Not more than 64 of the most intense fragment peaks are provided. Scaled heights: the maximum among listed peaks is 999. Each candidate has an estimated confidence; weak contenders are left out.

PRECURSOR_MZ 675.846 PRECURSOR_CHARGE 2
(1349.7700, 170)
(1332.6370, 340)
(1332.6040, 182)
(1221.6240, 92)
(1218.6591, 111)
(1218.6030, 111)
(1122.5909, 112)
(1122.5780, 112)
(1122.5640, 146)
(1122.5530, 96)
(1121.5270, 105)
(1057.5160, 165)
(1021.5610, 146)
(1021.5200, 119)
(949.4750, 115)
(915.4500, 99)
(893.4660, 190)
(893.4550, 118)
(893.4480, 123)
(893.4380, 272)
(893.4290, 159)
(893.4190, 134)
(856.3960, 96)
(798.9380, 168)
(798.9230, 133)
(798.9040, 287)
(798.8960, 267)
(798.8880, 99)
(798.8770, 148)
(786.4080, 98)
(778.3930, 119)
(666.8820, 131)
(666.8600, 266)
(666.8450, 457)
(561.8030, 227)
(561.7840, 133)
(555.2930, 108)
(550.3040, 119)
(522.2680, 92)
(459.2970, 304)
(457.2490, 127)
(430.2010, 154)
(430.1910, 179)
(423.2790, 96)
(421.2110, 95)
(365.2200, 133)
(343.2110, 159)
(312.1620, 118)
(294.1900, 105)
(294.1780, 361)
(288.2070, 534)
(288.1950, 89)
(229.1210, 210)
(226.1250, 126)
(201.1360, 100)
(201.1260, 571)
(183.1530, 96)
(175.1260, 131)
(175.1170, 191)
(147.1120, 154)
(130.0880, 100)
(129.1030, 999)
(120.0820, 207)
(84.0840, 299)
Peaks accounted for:
120.0820  imm. F
129.1030  y_1-H2O
130.0880  y_1-NH3
147.1120  y_1
201.1260  a_2
229.1210  b_2
294.1780  y_2
365.2200  y_3
550.3040  y_5
561.7840  y_10²⁺
666.8450  precursor-H2O²⁺
893.4380  y_8
915.4500  b_8
1021.5200  y_9
1057.5160  b_10
1122.5780  y_10
1221.6240  y_11
Candidates:
  EVTKDEVNAAFK, 99%
Elemental formula: C59H95N15O21
Calculated monoisotopic mass: 1349.6827 Da
Explained intensity: 36%
Bonds covered: 9 of 11
Residues the ladder does not order: D5-V7

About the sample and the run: The sample was obtained from Streptomyces globisporus. The peptides come from proteins digested with trypsin. Spectra were acquired on TripleTOF 5600.